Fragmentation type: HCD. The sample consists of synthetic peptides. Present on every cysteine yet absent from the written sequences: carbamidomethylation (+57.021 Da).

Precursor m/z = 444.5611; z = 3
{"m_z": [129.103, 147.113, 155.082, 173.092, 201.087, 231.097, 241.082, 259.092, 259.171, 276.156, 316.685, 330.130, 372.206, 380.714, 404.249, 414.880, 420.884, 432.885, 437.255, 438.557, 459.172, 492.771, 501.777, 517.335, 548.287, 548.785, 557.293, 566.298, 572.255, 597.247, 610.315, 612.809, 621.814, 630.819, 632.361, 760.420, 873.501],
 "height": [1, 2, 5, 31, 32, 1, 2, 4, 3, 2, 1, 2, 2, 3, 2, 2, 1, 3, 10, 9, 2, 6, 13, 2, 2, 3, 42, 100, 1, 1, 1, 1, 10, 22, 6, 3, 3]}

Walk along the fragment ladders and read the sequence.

Neutral precursor mass: 1330.661 Da, from m/z 444.5611 at charge 3+.

Stepping through the y ions from the C-terminus, beginning from water plus a proton (19.018):
y1 147.113: +128.095 = K
y2 276.156: +129.043 = E
y3 404.249: +128.093 = K
y4 517.335: +113.086 = L/I
y5 632.361: +115.026 = D
y6 760.420: +128.059 = Q
y7 873.501: +113.081 = L/I
Last y -> MH+ (whole peptide): 458.17 = residues left unassigned

b ladder, read from the N-terminal end, beginning with a proton (1.007):
b2 201.087: +200.080 = a gap that may be A + E (this step gives no order)
b3 330.130: +129.043 = E
b4 459.172: +129.042 = E
b5 572.255: +113.083 = L/I

So far the sequence reads [200.080 Da]EELQDLKEK, with masses in place of the unread parts. Each L may be isoleucine.

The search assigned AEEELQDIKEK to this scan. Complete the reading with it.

AE weighs 200.080, for the gap of 200.080.
The whole peptide comes to 1330.662 Da, against 1330.661 measured.

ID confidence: very strong
Interpreted peaks: 129.103 [y1-H2O] | 147.113 [y1] | 173.092 [a2] | 201.087 [b2] | 231.097 [internal-EE-CO] | 241.082 [internal-EE-H2O] | 259.092 [internal-EE] | 259.171 [y4^2+] | 276.156 [y2] | 316.685 [y5^2+] | 330.130 [b3] | 380.714 [y6^2+] | 404.249 [y3] | 420.884 [y10^3+] | 437.255 [y7^2+] | 438.557 [prec-H2O^3+] | 459.172 [b4] | 492.771 [y8-H2O^2+] | 501.777 [y8^2+] | 517.335 [y4] | 557.293 [y9-H2O^2+] | 566.298 [y9^2+] | 572.255 [b5] | 621.814 [y10-H2O^2+] | 630.819 [y10^2+] | 632.361 [y5] | 760.420 [y6] | 873.501 [y7]